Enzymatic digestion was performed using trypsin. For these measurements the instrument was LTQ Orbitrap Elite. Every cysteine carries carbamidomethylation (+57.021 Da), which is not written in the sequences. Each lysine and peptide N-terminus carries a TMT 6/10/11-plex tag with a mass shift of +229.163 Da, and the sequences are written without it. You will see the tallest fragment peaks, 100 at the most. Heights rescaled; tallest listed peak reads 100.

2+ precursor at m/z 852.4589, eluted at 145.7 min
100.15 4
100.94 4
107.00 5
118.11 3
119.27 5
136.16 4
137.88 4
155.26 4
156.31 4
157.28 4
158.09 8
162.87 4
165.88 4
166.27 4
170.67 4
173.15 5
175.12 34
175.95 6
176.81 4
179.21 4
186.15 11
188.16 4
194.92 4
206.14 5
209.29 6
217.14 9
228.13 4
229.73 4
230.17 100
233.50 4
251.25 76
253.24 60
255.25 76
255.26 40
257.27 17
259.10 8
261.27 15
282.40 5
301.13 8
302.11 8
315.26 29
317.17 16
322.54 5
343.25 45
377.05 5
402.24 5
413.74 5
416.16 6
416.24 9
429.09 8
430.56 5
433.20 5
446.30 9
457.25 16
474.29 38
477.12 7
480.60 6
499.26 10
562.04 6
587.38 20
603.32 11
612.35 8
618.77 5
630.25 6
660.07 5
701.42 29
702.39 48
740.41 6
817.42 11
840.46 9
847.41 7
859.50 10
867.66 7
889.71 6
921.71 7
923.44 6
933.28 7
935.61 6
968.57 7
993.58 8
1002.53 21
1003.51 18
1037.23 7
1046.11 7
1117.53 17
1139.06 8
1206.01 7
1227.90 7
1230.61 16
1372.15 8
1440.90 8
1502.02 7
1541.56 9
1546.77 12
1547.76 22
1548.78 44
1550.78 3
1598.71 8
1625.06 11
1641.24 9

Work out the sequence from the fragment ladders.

Converting the precursor at m/z 852.4589 (2+) to neutral mass gives 1702.903 Da.

Stepping through the y ions from the C-terminus, beginning from water plus a proton (19.018):
y1 175.12: +156.10 = R
y ion 402.24: +227.12 = a gap that may be A + R, or L/I + N, or Q + V (this step gives no order)
y ion 603.32: +201.08 = a gap that may be N + S (this step gives no order)
y ion 702.39: +99.07 = V
y ion 817.42: +115.03 = D
y ion 1117.53: +300.11 = a gap that may be H + Y, or N + W (this step gives no order)
y ion 1230.61: +113.08 = L/I
From the final y ion to the full peptide (MH+): 473.30 = a gap that may be F + P, or L/I + M, after taking off the terminal +229.16 (this step gives no order)

b series from the N-terminal end, starting value H+ (1.007):
b1 343.25: +342.24 = L/I with the terminal +229.16
b2 474.29: +131.04 = M
b3 587.38: +113.09 = L/I
b4 701.42: +114.04 = N
b6 1002.53: +301.11 = a gap that may be D + W (this step gives no order)

Joining the ladders at b 701.42 and y 817.42: 186.08 = W

So far the sequence reads LMLNWDV(201.08 Da)(227.12 Da)R, with masses in place of the unread parts. I and L are not distinguished.

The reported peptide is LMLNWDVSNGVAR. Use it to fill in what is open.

The gap of 201.08 is SN, calculated 201.075.
The gap of 227.12 is GVA, calculated 227.127.
The peptide's calculated mass is 1702.903 Da.

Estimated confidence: firm, 99%
Fragment annotation:
* 230.17 = whole tag
* 702.39 = y7
* 343.25 = b1
* 474.29 = b2
* 175.12 = y1
* 315.26 = a1
* 701.42 = b4
* 1002.53 = b6
* 587.38 = b3
* 1117.53 = y10
* 1230.61 = y11
* 817.42 = y8
* 603.32 = y6
* 499.26 = y5-NH3
* 446.30 = a2
* 158.09 = y1-NH3
* 259.10 = internal SNG
* 416.16 = internal NWD
* 402.24 = y4
* 228.13 = internal GVA